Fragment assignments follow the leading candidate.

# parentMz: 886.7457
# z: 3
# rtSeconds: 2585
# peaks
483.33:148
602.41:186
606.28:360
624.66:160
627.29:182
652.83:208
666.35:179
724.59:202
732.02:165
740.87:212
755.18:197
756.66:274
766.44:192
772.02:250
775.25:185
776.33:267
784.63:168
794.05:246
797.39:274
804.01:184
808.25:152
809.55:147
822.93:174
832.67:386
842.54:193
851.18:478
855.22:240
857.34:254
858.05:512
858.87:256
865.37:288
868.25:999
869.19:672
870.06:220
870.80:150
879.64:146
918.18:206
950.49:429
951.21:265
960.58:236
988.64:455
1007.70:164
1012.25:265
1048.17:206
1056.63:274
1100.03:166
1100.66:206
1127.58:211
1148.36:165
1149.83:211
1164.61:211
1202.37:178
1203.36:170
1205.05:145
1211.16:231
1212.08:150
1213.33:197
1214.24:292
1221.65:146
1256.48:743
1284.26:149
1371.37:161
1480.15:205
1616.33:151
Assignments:
ion	m/z
y14++	724.59
y23++	1214.24
b11++	606.28
b14++ +VGL	740.87
b16++ +IA	832.67
b20++	1056.63
b21++ +S	1100.03
b22++ +E	1164.61
b24++ +AL	1256.48
b14-H2O++	732.02
Suggested sequence: AC(cam)PGTTDC(cam)QGYVGLIANGEFSEALK - 0.60

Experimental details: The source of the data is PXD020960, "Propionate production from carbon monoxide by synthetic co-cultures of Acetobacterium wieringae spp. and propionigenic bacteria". Species in the dataset: Acetobacterium wieringae and Anaerotignum neopropionicum DSM 3847. Experimental condition: strain: Acetobacterium wieringae strain JM + Anaerotignum neopropionicum DSM 3847; material: cell pellet; treatment: carbon monoxide with 20 mM acetate; medium: basal medium with 1 mM formate, 0.1 g/L yeast extract, 20 mM acetate, CO/N2/CO2 (50:30:20) headspace; time: day 15; extract: SDS lysate, in-gel trypsin digest; fraction: gel slice 1. The peptides come from proteins digested with trypsin. Recorded with CID fragmentation (instrument: LTQ Orbitrap). Low-resolution MS/MS; allow 0.5 m/z on fragment masses.